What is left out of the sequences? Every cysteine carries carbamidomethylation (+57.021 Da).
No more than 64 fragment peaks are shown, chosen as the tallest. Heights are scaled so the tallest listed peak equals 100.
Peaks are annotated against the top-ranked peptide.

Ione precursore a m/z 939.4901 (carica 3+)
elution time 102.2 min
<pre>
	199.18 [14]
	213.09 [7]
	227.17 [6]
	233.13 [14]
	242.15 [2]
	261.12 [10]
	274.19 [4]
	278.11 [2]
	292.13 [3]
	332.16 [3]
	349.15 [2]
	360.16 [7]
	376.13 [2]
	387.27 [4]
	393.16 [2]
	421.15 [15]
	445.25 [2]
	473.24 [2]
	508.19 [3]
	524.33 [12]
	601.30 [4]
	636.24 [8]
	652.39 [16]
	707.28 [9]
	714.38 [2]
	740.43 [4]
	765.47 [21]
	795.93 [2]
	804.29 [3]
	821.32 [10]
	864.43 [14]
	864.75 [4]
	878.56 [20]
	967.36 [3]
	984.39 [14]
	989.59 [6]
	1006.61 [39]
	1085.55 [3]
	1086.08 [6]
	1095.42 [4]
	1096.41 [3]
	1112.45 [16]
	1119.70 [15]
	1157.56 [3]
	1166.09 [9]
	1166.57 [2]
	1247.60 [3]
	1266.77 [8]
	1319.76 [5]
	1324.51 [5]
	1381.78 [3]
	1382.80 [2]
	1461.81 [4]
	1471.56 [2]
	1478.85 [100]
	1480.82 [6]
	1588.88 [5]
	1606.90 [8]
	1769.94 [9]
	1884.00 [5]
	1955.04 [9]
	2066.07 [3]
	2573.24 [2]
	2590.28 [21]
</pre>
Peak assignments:
y(12)	1478.85
y(8)	1006.61
y(6)	765.47
y(21)	2590.28
y(7)	878.56
y(5)	652.39
int PYC	421.15
y(9)	1119.70
a(2)	199.18
int PY-CO	233.13
y(4)	524.33
int PY	261.12
y(16)	1955.04
int PYCSQA	707.28
y(14)	1769.94
int PYCSQ	636.24
y(13)	1606.90
y(10)	1266.77
int PDF	360.16
int PD	213.09
y(8)-NH3	989.59
b(2)	227.17
y(13)-H2O	1588.88
y(15)	1884.00
y(2)	274.19
int PDFIQ	601.30
y(3)	387.27
y(12)-NH3	1461.81
y(17)-NH3	2066.07
y(18)^2	1085.55
int PYCS	508.19
int YQ	292.13
y(11)	1381.78
int CSQ	376.13
y(21)-NH3	2573.24
int PDFI	473.24
int ANY	349.15
int NY	278.11
int IQ	242.15
int PDFIQL	714.38
Potential peptides:
1) ILPYCSQANYQPDFIQLLQHIVR (confidence 99%)
Elemental formula: C129H198N34O35S; Precursor mass error: +0.2 ppm; Source protein: Clathrin heavy chain (SMACR_05963, A0A8S8ZQY1); Position in protein: 504-526

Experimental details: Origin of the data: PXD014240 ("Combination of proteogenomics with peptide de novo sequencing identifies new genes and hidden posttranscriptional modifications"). Source organism: Sordaria macrospora. Enzymatic digestion was performed using trypsin.